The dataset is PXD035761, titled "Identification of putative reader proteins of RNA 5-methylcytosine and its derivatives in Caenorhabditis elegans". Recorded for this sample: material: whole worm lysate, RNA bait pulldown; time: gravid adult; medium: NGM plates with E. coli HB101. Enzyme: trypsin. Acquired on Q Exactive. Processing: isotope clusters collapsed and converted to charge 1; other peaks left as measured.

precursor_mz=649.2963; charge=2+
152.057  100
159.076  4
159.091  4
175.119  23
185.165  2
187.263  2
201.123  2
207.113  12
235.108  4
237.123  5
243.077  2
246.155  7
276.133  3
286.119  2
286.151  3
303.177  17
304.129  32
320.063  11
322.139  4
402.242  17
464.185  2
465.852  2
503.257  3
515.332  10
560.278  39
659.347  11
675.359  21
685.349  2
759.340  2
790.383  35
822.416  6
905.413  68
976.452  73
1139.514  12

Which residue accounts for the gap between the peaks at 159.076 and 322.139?
The gap is 163.063, which matches tyrosine (Y), residue mass 163.063.

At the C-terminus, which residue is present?
R, arginine.

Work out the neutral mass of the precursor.
1296.578 Da; that is (m/z − 1.00728) times 2.

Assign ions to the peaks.
175.12,y1
303.18,y2
402.24,y3
515.33,y4
675.36,y5
790.38,y6
905.41,y7
976.45,y8
1139.51,y9
159.08,b2
322.14,b3
286.15,y2-NH3
304.13,b3-H2O
207.11,internal-YA-CO
235.11,internal-YA

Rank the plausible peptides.
GTYADDC[Carbamidomethyl]LVQR
Assignment confidence: firm

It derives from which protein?
PIN domain-containing protein (CELE_F30A10.9, Q93638), residues 136 to 146.

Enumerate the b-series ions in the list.
b2 and b3.

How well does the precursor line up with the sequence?
The computed m/z is 649.2957; the error is therefore +0.9 ppm.